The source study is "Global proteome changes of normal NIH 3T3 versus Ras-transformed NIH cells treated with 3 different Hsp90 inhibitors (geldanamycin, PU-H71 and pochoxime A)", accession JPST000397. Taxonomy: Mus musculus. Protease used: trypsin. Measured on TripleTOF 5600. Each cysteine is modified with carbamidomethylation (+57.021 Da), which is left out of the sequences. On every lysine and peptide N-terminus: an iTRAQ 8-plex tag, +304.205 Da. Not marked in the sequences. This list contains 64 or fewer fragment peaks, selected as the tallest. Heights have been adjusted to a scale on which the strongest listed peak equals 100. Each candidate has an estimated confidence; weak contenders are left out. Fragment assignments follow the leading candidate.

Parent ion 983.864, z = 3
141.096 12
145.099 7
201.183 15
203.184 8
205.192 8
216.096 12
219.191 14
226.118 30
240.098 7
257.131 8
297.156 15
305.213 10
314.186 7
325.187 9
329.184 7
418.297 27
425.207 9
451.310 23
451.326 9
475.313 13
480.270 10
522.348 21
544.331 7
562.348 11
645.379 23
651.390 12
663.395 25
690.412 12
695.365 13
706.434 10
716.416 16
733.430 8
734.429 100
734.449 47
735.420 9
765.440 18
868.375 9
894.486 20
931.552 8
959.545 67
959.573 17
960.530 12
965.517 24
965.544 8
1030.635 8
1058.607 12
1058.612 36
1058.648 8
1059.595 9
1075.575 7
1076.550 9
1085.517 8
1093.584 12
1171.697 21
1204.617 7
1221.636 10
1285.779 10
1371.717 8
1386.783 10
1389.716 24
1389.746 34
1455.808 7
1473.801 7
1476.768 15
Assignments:
451.326,y1
522.348,y2
651.390,y3
765.440,y4
894.486,y5
965.517,y6
1093.584,y7
1221.636,y8
1389.716,y10
695.365,y10²⁺
1476.768,y11
418.297,b1
475.313,b2
562.348,b3
663.395,b4
734.429,b5
959.545,b7
1058.612,b8
1171.697,b9
1386.783,b11
1473.801,b12
1075.575,y7-H2O
1076.550,y7-NH3
1204.617,y8-NH3
1371.717,y10-H2O
544.331,b3-H2O
645.379,b4-H2O
716.416,b5-H2O
1455.808,b12-H2O
706.434,a5
931.552,a7
216.096,int NT
226.118,int PQ
297.156,int APQ
325.187,int PQV
305.213,intact tag
Candidate: LGSTAPQVLNTSSPAQQAENEAK, probability 0.99
Modified residues: only the fixed ones
Calculated monoisotopic mass: 2948.5665 Da
Matched intensity: 66%
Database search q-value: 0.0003
Protein match: NSFL1 cofactor p47 (Nsfl1c, Q9CZ44)
Organism: Mus musculus
Observed mass: 2948.570 Da